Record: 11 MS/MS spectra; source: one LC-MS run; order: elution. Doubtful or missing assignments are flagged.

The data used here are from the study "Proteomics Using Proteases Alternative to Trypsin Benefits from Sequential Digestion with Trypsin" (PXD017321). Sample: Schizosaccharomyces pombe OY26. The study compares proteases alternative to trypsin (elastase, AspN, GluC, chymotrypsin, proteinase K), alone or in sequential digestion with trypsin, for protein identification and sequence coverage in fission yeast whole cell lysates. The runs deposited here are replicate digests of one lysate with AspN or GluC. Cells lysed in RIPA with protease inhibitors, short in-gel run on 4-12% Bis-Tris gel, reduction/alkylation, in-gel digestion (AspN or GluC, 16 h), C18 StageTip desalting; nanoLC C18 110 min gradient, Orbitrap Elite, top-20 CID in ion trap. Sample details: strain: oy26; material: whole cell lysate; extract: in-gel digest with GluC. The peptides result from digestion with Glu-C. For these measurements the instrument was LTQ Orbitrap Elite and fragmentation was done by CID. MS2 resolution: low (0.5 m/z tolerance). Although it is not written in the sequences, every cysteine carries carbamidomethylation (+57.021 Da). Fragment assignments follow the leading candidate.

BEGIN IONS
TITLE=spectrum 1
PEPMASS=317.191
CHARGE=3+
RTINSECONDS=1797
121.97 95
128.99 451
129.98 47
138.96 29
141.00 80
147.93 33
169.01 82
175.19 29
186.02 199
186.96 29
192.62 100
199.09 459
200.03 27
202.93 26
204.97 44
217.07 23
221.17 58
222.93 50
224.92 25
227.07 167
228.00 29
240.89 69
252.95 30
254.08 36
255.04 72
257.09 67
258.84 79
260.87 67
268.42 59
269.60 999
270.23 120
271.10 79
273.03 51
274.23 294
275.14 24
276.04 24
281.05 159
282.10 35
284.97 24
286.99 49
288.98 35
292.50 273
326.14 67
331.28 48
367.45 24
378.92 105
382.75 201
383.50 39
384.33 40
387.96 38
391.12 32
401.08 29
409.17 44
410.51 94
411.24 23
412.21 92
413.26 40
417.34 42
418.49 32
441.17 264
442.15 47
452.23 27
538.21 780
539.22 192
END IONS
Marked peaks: none
Candidate sequences: unidentified

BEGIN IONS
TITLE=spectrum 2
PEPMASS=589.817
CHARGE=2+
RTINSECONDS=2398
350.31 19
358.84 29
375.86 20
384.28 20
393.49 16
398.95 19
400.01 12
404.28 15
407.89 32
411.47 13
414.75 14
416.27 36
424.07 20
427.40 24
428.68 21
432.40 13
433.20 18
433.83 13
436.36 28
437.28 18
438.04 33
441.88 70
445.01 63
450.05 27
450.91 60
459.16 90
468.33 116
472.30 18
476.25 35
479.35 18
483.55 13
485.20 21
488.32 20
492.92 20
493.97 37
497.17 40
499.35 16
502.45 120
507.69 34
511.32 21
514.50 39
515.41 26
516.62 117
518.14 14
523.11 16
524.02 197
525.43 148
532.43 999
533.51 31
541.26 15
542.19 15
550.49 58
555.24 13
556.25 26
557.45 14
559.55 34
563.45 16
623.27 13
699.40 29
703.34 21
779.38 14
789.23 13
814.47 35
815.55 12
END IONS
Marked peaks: 459.16 = y4-NH3 or y7-H2O^2, 468.33 = y7^2, 476.25 = y4, 516.62 = b9^2, 532.43 = y9^2, 556.25 = b5, 703.34 = b6, 814.47 = b7-NH3, 815.55 = b7-NH3 iso1
Candidate sequences:
#1 DAGRRFKSLE - 98%

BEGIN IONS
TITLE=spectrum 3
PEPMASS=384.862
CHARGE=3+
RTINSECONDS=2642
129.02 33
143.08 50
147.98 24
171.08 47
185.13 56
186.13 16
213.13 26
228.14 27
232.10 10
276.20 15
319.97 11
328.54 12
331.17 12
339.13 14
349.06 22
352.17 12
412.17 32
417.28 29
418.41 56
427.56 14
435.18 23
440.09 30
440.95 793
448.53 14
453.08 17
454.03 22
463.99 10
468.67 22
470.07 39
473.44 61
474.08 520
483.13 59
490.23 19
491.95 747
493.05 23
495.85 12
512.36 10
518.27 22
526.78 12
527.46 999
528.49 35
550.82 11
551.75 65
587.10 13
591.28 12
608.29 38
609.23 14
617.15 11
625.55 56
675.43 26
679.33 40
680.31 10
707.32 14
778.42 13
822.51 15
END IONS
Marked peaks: 143.08 = a2, 147.98 = y1, 171.08 = b2, 491.95 = y8^2, 527.46 = y9^2, 675.43 = y6
Candidate sequences:
#1 VACFGKDVKE - 99%

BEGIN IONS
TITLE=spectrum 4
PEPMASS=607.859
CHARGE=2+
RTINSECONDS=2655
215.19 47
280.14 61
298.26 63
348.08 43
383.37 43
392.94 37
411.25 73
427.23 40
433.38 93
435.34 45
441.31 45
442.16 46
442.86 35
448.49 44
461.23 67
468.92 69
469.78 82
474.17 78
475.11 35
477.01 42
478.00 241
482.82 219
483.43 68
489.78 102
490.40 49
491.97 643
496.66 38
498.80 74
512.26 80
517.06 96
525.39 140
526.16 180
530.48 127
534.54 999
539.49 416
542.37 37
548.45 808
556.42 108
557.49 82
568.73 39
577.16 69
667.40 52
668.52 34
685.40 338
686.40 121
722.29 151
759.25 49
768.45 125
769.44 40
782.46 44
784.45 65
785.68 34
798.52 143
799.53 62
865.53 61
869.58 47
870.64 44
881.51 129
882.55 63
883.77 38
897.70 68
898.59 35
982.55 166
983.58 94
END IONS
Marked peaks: 411.25 = b4-NH3, 433.38 = y4, 491.97 = b9^2 or y9-H2O^2, 530.48 = y5, 539.49 = b10-H2O^2 or b5-NH3, 548.45 = b10^2, 556.42 = b5, 667.40 = b6-H2O, 685.40 = b6, 686.40 = b6 iso1, 782.46 = b7, 865.53 = b8-H2O, 982.55 = b9, 983.58 = b9 iso1
Candidate sequences:
#1 LTGRKEPTVIT - 98%

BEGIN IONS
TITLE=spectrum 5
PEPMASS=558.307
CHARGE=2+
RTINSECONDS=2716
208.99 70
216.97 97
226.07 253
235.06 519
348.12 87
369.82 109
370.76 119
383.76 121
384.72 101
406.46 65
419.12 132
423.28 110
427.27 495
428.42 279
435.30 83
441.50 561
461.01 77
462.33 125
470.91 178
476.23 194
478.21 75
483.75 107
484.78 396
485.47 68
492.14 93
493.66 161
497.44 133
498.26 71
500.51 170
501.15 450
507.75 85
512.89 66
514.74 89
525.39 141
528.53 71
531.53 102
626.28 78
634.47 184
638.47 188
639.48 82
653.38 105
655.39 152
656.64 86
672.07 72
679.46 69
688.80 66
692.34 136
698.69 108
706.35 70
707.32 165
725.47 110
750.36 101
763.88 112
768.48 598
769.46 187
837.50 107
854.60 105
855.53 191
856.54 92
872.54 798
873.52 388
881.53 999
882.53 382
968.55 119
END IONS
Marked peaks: 226.07 = b2-H2O, 235.06 = y2, 348.12 = y3, 441.50 = b8^2, 484.78 = b9^2, 497.44 = b4, 501.15 = y9^2, 655.39 = b6, 750.36 = b7-H2O, 768.48 = b7, 769.46 = b7 iso1, 855.53 = y8-NH3, 856.54 = y8-NH3 iso1, 872.54 = y8, 873.52 = y8 iso1, 881.53 = b8, 882.53 = b8 iso1, 968.55 = b9
Candidate sequences:
#1 DKPRSAIISE - 98%

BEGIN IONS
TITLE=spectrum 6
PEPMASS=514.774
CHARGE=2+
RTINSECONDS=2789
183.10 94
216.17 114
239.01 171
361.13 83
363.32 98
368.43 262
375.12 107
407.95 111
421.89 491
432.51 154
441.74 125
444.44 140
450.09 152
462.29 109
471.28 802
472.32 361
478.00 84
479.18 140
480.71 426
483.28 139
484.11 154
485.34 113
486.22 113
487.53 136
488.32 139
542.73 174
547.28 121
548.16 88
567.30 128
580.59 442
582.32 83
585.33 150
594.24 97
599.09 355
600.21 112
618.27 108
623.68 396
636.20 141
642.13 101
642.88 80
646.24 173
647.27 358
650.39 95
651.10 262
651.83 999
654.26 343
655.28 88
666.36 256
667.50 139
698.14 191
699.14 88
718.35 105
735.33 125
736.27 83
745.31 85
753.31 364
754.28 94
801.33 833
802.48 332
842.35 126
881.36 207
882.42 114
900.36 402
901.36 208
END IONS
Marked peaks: 375.12 = b3, 462.29 = b4, 567.30 = y5, 636.20 = y6-H2O, 654.26 = y6, 655.28 = y6 iso1, 666.36 = b6, 667.50 = b6 iso1, 735.33 = b7-H2O, 753.31 = b7, 754.28 = b7 iso1, 801.33 = y7, 802.48 = y7 iso1, 881.36 = b8, 900.36 = y8, 901.36 = y8 iso1
Candidate sequences:
#1 KVFSGFSKE - 99%

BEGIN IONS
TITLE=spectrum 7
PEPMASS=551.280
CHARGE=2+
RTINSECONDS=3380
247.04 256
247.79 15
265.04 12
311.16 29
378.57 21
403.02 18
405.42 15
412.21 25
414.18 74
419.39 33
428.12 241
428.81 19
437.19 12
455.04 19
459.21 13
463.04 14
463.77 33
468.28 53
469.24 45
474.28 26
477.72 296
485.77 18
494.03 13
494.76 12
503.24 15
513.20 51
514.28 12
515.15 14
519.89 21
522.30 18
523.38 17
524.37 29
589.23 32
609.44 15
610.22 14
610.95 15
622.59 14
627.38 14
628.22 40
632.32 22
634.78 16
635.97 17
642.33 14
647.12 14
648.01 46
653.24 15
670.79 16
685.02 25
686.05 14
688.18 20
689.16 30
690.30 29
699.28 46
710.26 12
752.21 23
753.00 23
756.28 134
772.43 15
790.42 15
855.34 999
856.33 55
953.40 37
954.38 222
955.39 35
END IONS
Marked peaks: 247.04 = y2, 428.12 = b8^2, 474.28 = y5, 477.72 = b9^2, 513.20 = b4, 514.28 = b4 iso1, 589.23 = y6, 628.22 = b5, 699.28 = b6, 756.28 = b7, 855.34 = b8, 856.33 = b8 iso1, 954.38 = b9, 955.39 = b9 iso1
Candidate sequences:
#1 RENIDAGVVE - 98%

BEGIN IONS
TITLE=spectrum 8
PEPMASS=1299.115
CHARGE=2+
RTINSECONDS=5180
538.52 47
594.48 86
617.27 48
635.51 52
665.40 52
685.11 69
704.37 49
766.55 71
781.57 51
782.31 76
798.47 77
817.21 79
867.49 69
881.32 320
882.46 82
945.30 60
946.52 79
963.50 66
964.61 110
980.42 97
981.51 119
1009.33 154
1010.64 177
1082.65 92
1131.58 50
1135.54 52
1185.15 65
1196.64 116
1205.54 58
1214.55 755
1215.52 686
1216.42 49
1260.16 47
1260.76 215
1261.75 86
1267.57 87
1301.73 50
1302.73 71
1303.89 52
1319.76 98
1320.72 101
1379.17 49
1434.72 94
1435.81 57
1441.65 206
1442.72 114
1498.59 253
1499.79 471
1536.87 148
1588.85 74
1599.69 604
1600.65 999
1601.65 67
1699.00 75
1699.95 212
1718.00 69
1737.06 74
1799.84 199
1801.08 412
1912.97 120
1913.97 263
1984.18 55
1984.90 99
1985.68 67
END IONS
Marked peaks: none
Candidate sequences: no reliable match

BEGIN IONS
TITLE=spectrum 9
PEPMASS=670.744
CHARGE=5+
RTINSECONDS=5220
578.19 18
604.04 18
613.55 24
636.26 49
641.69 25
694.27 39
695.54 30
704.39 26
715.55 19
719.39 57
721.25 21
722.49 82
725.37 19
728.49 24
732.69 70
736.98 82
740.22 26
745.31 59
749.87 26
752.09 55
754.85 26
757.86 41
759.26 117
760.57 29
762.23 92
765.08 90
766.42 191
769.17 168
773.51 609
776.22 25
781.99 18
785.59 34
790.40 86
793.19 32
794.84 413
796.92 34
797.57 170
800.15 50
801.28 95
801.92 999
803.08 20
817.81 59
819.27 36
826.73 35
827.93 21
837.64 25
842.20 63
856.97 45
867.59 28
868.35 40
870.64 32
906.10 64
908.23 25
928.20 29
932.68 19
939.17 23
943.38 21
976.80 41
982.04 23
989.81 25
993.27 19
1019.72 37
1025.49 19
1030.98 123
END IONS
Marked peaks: 773.51 = b7-H2O
Candidate sequences:
#1 HVLKSEPFTKTYYFARDAKNPDYIFGLE - 40%

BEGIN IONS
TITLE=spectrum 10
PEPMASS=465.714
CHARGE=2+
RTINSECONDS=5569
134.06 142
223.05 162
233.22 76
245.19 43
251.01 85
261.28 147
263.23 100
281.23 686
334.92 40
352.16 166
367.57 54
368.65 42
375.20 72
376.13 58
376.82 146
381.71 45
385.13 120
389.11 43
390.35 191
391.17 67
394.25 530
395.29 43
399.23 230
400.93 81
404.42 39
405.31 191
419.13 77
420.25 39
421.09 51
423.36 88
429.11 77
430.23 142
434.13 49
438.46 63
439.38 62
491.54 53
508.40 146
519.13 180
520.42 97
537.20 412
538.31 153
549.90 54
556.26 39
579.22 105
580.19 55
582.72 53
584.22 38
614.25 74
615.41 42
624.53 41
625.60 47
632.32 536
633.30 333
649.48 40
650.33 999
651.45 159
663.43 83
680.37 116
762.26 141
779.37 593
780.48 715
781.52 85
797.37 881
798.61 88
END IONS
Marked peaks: none
Candidate sequences: unidentified

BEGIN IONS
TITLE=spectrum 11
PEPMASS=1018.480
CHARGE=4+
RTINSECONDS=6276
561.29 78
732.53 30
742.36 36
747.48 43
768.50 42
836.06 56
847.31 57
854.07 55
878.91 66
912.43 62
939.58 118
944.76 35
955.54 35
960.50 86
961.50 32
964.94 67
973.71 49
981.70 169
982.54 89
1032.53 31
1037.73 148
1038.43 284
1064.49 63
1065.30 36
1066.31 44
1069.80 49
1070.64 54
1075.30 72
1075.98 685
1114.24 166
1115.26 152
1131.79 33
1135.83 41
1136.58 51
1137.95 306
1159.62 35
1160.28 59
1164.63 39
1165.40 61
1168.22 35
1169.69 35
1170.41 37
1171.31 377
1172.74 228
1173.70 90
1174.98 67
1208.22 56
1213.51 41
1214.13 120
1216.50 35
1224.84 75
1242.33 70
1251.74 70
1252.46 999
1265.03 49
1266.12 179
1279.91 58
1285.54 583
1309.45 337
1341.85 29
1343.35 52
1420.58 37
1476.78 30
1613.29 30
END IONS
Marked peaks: 732.53 = y7, 847.31 = y8, 960.50 = y9, 961.50 = y9 iso1, 1075.98 = b29^3, 1114.24 = b30^3, 1137.95 = b31^3, 1172.74 = b21^2 or b10, 1285.54 = b23^2, 1343.35 = b24^2
Candidate sequences:
#1 NYAYSLKGQFDDDEQLGGKVDPEDKQAVLDAVEDVAE - 90%